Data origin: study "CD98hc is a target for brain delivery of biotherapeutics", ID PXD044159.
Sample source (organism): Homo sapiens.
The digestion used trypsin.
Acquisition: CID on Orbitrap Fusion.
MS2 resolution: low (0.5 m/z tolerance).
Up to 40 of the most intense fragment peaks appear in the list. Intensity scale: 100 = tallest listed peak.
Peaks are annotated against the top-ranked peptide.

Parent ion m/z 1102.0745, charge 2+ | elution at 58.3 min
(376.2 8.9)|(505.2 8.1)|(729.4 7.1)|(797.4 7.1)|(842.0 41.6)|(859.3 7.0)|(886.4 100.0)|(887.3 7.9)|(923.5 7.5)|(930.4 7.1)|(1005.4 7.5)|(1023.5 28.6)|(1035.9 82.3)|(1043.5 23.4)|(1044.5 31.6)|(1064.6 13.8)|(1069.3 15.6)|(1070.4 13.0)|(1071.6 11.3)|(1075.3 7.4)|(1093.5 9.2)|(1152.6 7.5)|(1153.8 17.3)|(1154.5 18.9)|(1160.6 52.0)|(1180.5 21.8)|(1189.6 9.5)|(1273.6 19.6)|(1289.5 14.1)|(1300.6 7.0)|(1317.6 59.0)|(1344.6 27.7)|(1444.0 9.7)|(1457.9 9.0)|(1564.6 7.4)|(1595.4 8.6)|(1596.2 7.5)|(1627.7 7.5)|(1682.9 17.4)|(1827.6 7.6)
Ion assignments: 376.2 y(1)+, 505.2 y(2)+, 729.4 y(11)++, 842.0 y(14)++, 859.3 b(8)+, 886.4 y(6)+, 887.3 y(6)+ isotope, 923.5 y(15)++, 930.4 b(9)+, 1005.4 y(7)-H2O+, 1023.5 y(7)+, 1043.5 b(10)+, 1044.5 y(17)++, 1152.6 a(11)+, 1160.6 y(8)+, 1180.5 b(11)+, 1273.6 y(9)+, 1289.5 a(12)+, 1300.6 b(12)-NH3+, 1317.6 b(12)+, 1344.6 y(10)+, 1457.9 y(11)+, 1627.7 b(15)+, 1682.9 y(14)+, 1827.6 b(17)+
Top candidate: DQNYPGAIAIHHPNVAEK[TMT6plex], probability 99%
Modifications: a TMT 6/10/11-plex tag on K18
Theoretical neutral mass: 2202.1385 Da
Intensity explained: 69%
Bond coverage: 12 of 17
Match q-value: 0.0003
Protein match: Protease 1 (P15636)
Residues: 343-360
Order taken from the database: Q2-N3, P5-A7, P13-V15